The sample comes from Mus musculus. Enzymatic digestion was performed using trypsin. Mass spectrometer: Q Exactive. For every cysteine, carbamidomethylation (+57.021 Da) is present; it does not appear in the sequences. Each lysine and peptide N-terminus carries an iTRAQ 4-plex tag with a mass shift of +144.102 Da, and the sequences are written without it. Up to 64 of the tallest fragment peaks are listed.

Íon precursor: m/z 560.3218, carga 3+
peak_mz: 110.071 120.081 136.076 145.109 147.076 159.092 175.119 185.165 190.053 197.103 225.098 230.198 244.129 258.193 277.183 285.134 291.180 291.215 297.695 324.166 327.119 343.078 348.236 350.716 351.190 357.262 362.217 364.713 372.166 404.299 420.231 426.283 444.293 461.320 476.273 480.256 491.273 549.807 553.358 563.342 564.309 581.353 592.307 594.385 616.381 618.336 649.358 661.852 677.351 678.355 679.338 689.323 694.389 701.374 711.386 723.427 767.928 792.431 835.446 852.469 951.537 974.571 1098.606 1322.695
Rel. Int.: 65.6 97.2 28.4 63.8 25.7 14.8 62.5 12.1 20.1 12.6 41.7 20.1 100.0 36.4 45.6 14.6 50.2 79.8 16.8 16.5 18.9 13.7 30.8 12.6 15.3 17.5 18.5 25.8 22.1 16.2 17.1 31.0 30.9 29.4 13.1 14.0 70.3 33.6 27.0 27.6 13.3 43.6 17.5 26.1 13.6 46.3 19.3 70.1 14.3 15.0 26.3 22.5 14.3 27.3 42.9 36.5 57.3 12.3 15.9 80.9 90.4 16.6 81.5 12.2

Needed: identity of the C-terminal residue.
Arginine, symbol R.

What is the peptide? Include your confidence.
LVSHFVEEFKR
Confidence in the match: very high
Competing matches: none close

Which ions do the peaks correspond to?
110.071	H immonium
120.081	F immonium
145.109	intact tag
175.119	y1
197.103	int SH-CO
225.098	int SH
230.198	a1
258.193	b1
285.134	int HF
291.180	b4++
297.695	y3++
324.166	int VSH
357.262	b2
362.217	y4++
364.713	b5++
372.166	int SHF
426.283	b3-H2O
444.293	b3
476.273	y6++
549.807	y7++
553.358	a4
563.342	b4-H2O
581.353	b4
594.385	y3
618.336	y8++
661.852	y9++
678.355	int EEFK
711.386	y10++
723.427	y4
835.446	y5-NH3
852.469	y5
951.537	y6
1098.606	y7
1322.695	y9

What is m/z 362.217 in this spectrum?
It is y4++ at m/z 362.217: the last 4 residues (EFKR), charge 2+.

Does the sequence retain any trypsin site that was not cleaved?
1; cleavage was missed after K10.